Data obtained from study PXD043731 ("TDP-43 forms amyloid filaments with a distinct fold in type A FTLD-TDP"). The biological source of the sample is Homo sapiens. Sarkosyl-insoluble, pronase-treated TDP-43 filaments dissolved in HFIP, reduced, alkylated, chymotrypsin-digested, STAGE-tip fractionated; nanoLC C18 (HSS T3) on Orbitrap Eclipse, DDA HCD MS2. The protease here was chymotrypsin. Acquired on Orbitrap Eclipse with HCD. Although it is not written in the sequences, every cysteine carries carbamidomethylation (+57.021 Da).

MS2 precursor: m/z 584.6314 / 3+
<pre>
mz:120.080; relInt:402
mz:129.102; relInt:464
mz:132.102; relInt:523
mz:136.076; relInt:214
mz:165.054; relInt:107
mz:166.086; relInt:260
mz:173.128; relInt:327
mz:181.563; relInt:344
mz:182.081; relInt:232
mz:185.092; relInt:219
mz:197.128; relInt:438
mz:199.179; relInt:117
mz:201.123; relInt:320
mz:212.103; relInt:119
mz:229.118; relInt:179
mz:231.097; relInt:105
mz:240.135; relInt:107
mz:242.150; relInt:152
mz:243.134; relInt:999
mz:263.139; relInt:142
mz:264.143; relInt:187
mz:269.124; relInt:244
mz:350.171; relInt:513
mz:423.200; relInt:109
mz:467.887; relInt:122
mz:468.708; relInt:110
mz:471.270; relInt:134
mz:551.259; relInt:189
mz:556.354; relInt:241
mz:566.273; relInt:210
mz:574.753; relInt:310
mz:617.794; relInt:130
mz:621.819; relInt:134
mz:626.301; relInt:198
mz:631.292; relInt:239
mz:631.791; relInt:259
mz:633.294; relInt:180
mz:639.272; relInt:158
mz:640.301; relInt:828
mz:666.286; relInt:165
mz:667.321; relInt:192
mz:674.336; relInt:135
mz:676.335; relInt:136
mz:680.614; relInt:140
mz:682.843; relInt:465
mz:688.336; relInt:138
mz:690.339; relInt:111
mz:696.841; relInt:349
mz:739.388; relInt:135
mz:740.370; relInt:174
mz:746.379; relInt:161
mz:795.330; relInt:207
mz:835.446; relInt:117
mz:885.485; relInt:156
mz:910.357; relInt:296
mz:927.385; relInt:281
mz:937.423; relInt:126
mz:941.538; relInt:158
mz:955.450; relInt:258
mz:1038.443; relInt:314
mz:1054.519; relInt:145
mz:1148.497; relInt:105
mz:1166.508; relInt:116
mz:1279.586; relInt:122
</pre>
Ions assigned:
132.102,y1+
423.200,b4+
212.103,b4++
551.259,b5+
666.286,b6+
795.330,b7+
910.357,b8+
1038.443,b9+
1166.508,b10+
1279.586,b11+
640.301,b11++
696.841,b12++
746.379,b13++
243.134,y2-H2O+
1148.497,b10-H2O+
574.753,b10-H2O++
631.292,b11-H2O++
631.791,b11-NH3++
688.336,b12-NH3++
First choice: IGDHQDEDKQLIVEL
Confidence: 99%
Also possible: -
Chemical formula: C75H122N20O28
Matched intensity: 37%
Backbone bonds with an ion: 11 of 14
Precursor neutral mass: 1750.872 Da
Order taken from the database: I1-H4